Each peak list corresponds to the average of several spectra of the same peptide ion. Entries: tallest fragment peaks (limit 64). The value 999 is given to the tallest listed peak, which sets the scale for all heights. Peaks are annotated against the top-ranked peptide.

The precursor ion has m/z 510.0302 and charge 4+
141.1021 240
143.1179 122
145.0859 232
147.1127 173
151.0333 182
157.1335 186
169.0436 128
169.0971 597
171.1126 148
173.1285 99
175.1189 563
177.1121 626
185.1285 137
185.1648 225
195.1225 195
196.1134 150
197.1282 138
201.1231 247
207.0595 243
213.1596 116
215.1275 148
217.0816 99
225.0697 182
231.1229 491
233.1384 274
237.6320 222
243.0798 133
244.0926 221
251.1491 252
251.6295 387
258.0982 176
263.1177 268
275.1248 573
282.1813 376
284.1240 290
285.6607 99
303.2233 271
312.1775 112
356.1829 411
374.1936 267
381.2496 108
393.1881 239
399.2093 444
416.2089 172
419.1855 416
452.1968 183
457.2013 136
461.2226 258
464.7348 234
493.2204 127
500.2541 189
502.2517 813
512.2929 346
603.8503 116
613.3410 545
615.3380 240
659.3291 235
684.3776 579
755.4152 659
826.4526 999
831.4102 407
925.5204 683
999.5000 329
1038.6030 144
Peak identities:
175.1189 y(1)
312.1775 y(2)
399.2093 y(3)
512.2929 y(4)
613.3410 y(5)
684.3776 y(6)
755.4152 y(7)
826.4526 y(8)
925.5204 y(9)
1038.6030 y(10)
603.8503 y(12)++
275.1248 b(2)
374.1936 b(3)
502.2517 b(4)
251.6295 b(4)++
615.3380 b(5)
831.4102 b(7)
416.2089 b(7)++
464.7348 b(8)++
999.5000 b(9)
500.2541 b(9)++
356.1829 b(3)-H2O
141.1021 internal-PA-CO
143.1179 internal-VA-CO
157.1335 internal-AI-CO
169.0971 internal-PA
171.1126 internal-VA
173.1285 internal-LS-CO
185.1285 internal-AI
185.1648 internal-IV-CO
201.1231 internal-LS
213.1596 internal-IV
217.0816 internal-TD
282.1813 internal-PAI
284.1240 internal-DPA
381.2496 internal-PAIV
ID: HHVQITDPAIVAAATLSHR [99%]
Modified residues: none | Formula: C89H145N29O26 | Theoretical neutral mass: 2036.0916 Da | Intensity explained: 66% | Order taken from the database: T6-D7

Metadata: The sample was obtained from Escherichia coli. Which fragmentation method? HCD.